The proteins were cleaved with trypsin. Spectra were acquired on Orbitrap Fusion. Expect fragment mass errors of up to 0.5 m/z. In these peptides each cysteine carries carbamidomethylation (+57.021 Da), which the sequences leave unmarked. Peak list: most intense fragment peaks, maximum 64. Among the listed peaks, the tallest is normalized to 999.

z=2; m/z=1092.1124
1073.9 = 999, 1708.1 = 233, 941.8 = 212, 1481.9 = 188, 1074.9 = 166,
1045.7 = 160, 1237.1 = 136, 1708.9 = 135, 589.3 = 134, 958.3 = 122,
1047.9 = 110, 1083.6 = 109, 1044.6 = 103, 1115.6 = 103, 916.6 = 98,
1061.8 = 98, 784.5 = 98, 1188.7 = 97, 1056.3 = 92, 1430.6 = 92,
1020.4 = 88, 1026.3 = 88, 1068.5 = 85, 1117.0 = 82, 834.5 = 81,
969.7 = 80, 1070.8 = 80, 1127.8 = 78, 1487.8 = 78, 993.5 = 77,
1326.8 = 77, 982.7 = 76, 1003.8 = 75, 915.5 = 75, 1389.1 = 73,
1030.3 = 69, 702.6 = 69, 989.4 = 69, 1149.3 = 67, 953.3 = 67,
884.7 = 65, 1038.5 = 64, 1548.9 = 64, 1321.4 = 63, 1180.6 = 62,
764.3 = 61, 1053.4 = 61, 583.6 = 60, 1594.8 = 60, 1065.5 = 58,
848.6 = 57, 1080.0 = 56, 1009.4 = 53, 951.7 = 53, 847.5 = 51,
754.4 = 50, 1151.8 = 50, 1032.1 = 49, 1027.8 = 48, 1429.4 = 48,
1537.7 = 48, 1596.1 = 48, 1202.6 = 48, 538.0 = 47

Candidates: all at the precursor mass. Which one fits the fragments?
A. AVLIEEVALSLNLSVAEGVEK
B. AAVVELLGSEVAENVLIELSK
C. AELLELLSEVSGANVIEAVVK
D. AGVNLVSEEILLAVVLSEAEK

The peptide is AAVVELLGSEVAENVLIELSK (B).

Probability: 99%
What each peak is: 589.3 [y5+] | 702.6 [y6+] | 784.5 [y7-NH3+] | 915.5 [y8+] | 951.7 [b10-H2O+] | 969.7 [b10+] | 1044.6 [y9+] | 1068.5 [b11+] | 1115.6 [y10+] | 1326.8 [y12-NH3+] | 1430.6 [y13+] | 1481.9 [b15+] | 1487.8 [y14+] | 1594.8 [b16+] | 1708.1 [b17+] | 1708.9 [b17+ isotope]